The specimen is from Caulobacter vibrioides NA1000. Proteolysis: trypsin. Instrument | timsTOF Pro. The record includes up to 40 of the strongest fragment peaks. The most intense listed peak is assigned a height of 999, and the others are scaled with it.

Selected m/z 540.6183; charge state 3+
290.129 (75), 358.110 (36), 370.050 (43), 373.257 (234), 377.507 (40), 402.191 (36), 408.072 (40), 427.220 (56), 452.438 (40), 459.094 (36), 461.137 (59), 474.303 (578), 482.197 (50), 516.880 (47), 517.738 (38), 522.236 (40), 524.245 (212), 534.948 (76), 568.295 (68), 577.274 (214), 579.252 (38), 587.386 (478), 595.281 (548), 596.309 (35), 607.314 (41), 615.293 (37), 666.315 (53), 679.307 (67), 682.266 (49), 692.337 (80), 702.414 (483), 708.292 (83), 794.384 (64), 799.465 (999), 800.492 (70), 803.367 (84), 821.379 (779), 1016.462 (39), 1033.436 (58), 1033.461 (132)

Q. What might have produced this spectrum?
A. IGEHSAPEPDLTVVR
Estimated probability: 99%

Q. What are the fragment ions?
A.
799.465: y7
821.379: b8
474.303: y4
595.281: b6
702.414: y6
587.386: y5
373.257: y3
577.274: b6-H2O
524.245: b5
1033.461: b10
803.367: b8-H2O
692.337: b7
427.220: int(PDLT)
615.293: b12-H2O^2
402.191: b8-H2O^2